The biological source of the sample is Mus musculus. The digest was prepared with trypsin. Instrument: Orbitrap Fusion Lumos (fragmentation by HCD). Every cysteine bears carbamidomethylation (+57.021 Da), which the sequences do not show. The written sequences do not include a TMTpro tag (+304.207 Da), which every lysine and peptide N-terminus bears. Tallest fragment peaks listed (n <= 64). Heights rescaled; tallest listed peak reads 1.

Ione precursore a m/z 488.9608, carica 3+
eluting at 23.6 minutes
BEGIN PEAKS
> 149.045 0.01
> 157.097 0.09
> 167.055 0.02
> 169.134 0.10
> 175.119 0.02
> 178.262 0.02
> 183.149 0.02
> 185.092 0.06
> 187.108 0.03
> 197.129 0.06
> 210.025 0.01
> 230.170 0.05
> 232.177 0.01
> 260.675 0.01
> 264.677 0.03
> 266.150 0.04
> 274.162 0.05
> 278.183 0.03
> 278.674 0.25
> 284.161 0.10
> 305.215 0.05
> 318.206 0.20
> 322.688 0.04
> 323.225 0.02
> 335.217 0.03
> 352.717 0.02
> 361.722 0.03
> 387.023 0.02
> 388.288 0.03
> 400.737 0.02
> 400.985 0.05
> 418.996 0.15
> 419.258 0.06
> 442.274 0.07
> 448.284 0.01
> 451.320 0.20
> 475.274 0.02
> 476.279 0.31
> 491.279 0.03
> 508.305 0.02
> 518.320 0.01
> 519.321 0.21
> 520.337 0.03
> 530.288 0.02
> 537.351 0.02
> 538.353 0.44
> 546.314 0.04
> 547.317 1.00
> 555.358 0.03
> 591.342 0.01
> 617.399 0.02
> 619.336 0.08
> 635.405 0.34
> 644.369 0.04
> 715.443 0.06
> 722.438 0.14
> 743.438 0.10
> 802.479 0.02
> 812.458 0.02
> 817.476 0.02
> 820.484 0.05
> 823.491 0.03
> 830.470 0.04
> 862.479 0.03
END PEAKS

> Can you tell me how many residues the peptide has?
Its length is 9 residues.

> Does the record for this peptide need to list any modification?
No, none to report.

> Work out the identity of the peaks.
451.320 → y_1
538.353 → y_2
635.405 → y_3
318.206 → y_3++
722.438 → y_4
361.722 → y_4++
419.258 → b_1
476.279 → b_2
547.317 → b_3
644.369 → b_4
743.438 → b_5
830.470 → b_6
520.337 → y_2-H2O
260.675 → y_2-H2O++
617.399 → y_3-H2O
352.717 → y_4-H2O++
530.288 → b_3-NH3
812.458 → b_6-H2O
448.284 → a_2
519.321 → a_3
715.443 → a_5
802.479 → a_6
157.097 → int SP-CO
169.134 → int PV-CO
185.092 → int SP
187.108 → int VS
197.129 → int PV
266.150 → int PVS-H2O
284.161 → int PVS
305.215 → intact tag

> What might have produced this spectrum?
1. NGAPVSPSK	very strong

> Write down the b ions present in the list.
b1, b2, b3, b4, b5 and b6.

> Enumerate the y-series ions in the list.
y1, y2, y3 and y4.

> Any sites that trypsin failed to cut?
No.

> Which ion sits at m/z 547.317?
The ion at m/z 547.317 is b_3, corresponding to the first 3 residues (NGA), charge 1+.